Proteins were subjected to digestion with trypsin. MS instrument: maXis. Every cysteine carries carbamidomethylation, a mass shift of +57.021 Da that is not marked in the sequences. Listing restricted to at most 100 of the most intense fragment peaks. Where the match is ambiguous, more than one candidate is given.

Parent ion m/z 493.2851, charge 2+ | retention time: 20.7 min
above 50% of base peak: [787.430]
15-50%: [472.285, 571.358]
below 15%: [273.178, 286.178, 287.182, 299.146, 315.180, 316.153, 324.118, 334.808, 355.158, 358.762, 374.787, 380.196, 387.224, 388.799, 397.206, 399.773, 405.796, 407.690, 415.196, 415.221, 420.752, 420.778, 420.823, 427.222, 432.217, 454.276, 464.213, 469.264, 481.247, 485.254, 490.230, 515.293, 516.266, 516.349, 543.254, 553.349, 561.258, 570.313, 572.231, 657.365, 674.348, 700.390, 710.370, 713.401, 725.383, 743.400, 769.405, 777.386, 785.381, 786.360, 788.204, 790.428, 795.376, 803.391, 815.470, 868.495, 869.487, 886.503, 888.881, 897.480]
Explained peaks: 286.178 is b3, 316.153 is int. VSE, 387.224 is a4, 397.206 is b4-H2O, 415.221 is b4, 454.276 is y4-H2O, 472.285 is y4, 553.349 is y5-H2O, 571.358 is y5, 700.390 is y6, 787.430 is y7, 868.495 is y8-H2O, 869.487 is y8-NH3, 886.503 is y8
Best candidate: VVSEVVTPR [98%]
Mods: none | Chemical formula: C43H76N12O14 | Error: -4.8 ppm | Explained intensity: 60% | Measured neutral mass: 984.556 Da | Stretches of unproven order: V6-R9